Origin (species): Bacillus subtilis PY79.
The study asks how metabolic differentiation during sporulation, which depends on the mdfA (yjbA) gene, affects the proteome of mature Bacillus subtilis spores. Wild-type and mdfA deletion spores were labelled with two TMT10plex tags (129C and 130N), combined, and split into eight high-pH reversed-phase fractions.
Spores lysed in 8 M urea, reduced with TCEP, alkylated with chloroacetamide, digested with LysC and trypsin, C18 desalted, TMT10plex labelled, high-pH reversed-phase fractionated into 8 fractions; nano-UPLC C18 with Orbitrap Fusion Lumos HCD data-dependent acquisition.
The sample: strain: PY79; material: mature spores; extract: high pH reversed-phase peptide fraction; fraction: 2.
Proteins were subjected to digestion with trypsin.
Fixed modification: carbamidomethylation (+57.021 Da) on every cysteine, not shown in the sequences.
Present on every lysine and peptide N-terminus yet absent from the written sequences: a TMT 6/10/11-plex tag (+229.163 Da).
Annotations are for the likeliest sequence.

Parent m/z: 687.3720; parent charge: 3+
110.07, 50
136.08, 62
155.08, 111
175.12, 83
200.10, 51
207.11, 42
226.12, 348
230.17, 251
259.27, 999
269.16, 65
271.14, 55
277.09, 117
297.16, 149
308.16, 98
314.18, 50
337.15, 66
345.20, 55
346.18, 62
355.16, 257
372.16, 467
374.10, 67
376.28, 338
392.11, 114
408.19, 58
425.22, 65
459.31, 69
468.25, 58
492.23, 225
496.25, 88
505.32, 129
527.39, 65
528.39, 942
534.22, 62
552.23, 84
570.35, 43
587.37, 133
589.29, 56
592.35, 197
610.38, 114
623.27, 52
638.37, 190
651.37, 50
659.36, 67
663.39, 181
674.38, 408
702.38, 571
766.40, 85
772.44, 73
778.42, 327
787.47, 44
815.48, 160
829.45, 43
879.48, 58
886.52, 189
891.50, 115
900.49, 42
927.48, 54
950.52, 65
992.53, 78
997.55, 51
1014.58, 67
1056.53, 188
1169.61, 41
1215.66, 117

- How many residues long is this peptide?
  It contains 14 residues.

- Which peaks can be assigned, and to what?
  376.28 [y1], 505.32 [y2], 592.35 [y3], 663.39 [y4], 778.42 [y5], 891.50 [y6], 345.20 [b1], 492.23 [b2], 589.29 [b3], 702.38 [b4], 927.48 [b6], 1056.53 [b7], 1169.61 [b8], 638.37 [b4-CH4SO], 992.53 [b7-CH4SO], 674.38 [a4], 337.15 [PQE-H2O internal], 355.16 [PQE internal], 468.25 [IPQE internal], 230.17 [cleaved tag]

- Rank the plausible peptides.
  DM(ox)PIPQELIDASEK
How sure: 0.99

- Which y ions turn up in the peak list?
  y1, y2, y3, y4, y5 and y6.

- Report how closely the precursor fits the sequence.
  Taking 687.3710 as the calculated m/z, the error equals +1.4 ppm.